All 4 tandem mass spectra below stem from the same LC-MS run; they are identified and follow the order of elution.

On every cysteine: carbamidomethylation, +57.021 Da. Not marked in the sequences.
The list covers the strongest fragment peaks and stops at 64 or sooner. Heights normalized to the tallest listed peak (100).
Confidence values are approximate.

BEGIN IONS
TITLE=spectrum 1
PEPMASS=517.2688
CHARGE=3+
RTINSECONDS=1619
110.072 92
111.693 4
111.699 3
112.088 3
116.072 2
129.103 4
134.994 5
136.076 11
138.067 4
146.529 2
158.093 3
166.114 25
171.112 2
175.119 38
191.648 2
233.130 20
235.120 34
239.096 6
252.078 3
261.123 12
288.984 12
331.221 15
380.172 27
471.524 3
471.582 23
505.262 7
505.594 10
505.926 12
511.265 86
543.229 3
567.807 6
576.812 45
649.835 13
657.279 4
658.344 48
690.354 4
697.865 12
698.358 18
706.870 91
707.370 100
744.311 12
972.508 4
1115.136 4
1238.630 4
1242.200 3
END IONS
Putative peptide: HPYYNSISKERR [fairly confident, 90%]
Formula: C68H104N22O20
Mass error: +3.1 ppm
Cleavages seen: 5 of 11
Measured neutral mass: 1548.785 Da
Order taken from the database: Y4-E10
Assignments: 110.07: Imm-H | 112.09: Imm-R-NH3 | 136.08: Imm-Y | 158.09: y1-NH3 | 166.11: y2 2+ | 175.12: y1 | 233.13: internal-PY-CO | 235.12: b2 | 261.12: internal-PY | 331.22: y2 | 380.17: b3-H2O | 471.58: y11 3+ | 511.27: parent-H2O 3+ | 567.81: y9-H2O 2+ | 576.81: y9 2+ | 649.84: y10-NH3 2+ | 657.28: b5-H2O | 658.34: y10 2+ | 697.87: y11-H2O 2+ | 698.36: y11-NH3 2+ | 706.87: y11 2+ | 707.37: y11 2+ iso1 | 744.31: b6-H2O

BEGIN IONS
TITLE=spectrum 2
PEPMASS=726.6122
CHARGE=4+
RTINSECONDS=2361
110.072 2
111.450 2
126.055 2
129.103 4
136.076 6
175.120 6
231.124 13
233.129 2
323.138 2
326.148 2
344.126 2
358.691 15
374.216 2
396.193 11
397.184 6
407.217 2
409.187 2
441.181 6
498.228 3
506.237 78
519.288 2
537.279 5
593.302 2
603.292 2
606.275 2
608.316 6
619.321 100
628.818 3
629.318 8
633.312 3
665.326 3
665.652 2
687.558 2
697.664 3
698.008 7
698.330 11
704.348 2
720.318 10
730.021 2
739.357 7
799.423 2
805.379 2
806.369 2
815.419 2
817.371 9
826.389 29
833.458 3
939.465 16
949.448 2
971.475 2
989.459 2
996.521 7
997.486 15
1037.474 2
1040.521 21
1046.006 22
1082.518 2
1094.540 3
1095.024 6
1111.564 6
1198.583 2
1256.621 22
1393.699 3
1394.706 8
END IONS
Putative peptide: RSFDIPPPPMDEKHPYYNSISKER [fairly confident, 90%]
Formula: C130H195N35O39S
Mass error: +4.3 ppm
Cleavages seen: 11 of 23
Measured neutral mass: 2902.420 Da
Order taken from the database: R1-D4, P9-K13, P15-Y16, N18-I20, S21-E23
Assignments: 110.07: Imm-H | 136.08: Imm-Y | 175.12: y1 | 344.13: internal-PMD | 358.69: b6 2+ | 407.22: b7 2+ | 441.18: internal-YYN | 506.24: b4 | 519.29: y4 | 619.32: b5 | 628.82: y10 2+ | 665.33: y16 3+ | 697.66: y17 3+ | 730.02: y18 3+ | 833.46: y7 | 996.52: y8 | 997.49: y16 2+ | 1037.47: y17-NH3 2+ | 1046.01: y17 2+ | 1094.54: y18 2+ | 1256.62: y10 | 1393.70: y11

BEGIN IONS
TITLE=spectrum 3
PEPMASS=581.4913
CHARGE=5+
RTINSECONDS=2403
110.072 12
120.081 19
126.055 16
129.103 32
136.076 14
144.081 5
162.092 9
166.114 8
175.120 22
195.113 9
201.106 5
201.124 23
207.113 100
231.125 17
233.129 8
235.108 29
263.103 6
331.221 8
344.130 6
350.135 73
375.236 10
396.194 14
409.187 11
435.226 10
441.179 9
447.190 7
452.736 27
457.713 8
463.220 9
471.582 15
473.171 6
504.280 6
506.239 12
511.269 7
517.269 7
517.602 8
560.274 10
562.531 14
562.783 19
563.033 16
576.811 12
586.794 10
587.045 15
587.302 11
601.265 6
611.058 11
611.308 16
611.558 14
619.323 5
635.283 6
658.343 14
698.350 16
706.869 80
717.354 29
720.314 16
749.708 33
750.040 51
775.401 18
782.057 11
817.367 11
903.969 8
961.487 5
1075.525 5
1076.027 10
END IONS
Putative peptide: SFDIPPPPMDEKHPYYNSISKERR [confident, 99%]
Formula: C130H195N35O39S
Mass error: +4.4 ppm
Cleavages seen: 14 of 23
Measured neutral mass: 2902.420 Da
Order taken from the database: S1-F2, P8-M9, E11-K12, Y16-E22
Assignments: 110.07: Imm-H | 120.08: Imm-F | 136.08: Imm-Y | 166.11: y2 2+ | 175.12: y1 | 195.11: internal-PP | 201.12: internal-SI | 207.11: a2 | 235.11: b2 | 263.10: internal-FD | 331.22: y2 | 344.13: internal-PMD | 350.14: b3 | 435.23: a4 | 441.18: internal-YYN | 463.22: b4 | 471.58: y11 3+ | 473.17: internal-PMDE | 517.27: y12 3+ | 517.60: y12 3+ iso1 | 560.27: b5 | 576.81: y9 2+ | 601.27: internal-PMDEK | 658.34: y10 2+ | 698.35: y11-NH3 2+ | 706.87: y11 2+ | 717.35: y17 3+ | 749.71: y18 3+ | 750.04: y18 3+ iso1 | 775.40: y12 2+ | 782.06: y19 3+ | 903.97: y14 2+ | 961.49: y15 2+ | 1075.53: y17 2+ | 1076.03: y17 2+ iso1

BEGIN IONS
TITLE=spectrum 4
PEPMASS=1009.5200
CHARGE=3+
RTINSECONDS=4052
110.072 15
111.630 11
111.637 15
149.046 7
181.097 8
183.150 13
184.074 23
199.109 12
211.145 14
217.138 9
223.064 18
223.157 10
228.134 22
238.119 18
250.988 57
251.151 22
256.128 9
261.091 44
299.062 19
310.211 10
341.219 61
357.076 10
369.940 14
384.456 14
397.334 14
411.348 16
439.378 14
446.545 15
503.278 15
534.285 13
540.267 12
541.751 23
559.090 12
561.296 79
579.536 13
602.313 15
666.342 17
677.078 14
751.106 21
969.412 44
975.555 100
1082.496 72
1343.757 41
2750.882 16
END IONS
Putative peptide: HLEGMSDQAIMELNLPTGIPIVYELNK isolated at M+1 [fairly confident, 85%] or HLEGMSDQAIMELN(deam)LPTGIPIVYELNK [doubtful, 5%]
The extra dalton could be deamidation or an isotope peak.
Formula: C134H217N33O42S2
Cleavages seen: 7 of 26
Measured neutral mass: 3025.538 Da (M+1 peak)
Order taken from the database: H1-L2, E3-A9, M11-L15, P16-I19, P20-V22, E24-K27
Assignments, assuming the first: 110.07: Imm-H | 223.16: a2 | 238.12: internal-PTG-H2O | 251.15: b2 | 256.13: internal-PTG | 310.21: internal-PIV | 341.22: internal-LNL | 503.28: y4 | 541.75: b10 2+ | 666.34: y5 | 969.41: b9 | 975.56: y8 | 1082.50: b10 | 1343.76: y12

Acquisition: The sample was prepared from Homo sapiens. Digest: trypsin. Precursor fragmentation: HCD.